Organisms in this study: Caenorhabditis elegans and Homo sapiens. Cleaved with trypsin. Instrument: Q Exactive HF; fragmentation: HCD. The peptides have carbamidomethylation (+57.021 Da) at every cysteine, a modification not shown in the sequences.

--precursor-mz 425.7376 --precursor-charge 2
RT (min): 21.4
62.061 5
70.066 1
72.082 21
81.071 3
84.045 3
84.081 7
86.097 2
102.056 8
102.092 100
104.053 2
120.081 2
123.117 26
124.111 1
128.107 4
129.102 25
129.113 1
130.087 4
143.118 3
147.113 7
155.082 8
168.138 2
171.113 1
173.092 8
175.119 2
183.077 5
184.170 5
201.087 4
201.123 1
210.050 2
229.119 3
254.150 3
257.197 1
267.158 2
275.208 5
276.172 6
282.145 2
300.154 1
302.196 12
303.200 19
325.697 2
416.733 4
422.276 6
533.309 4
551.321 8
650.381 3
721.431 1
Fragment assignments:
147.113 → y_1 +K
275.208 → y_2 +K
422.276 → y_3 +F
551.321 → y_4 +E
650.381 → y_5 +V
325.697 → y_5^2+
721.431 → y_6 +A
201.087 → b_2 +EA
300.154 → b_3 +V
129.102 → y_1-H2O
130.087 → y_1-NH3
257.197 → y_2-H2O
533.309 → y_4-H2O
267.158 → y_4-H2O^2+
183.077 → b_2-H2O
282.145 → b_3-H2O
102.056 → a_1
173.092 → a_2
416.733 → precursor-H2O^2+
72.082 → immonium V
84.045 → immonium E-H2O
84.081 → immonium K-NH3
120.081 → immonium F
Possible identities: {"EAVEFKK": "99%"}
Modified residues: none
Molecular formula: C39H63N9O12
Theoretical neutral mass: 849.4596 Da
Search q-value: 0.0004
Protein match: ATP synthase F(0) complex subunit B2, mitochondrial (asb-2, Q19126)
Protein positions: 198-204
Protein's organism: Caenorhabditis elegans
Observed mass: 849.461 Da
Order not fixed by the main ion series: none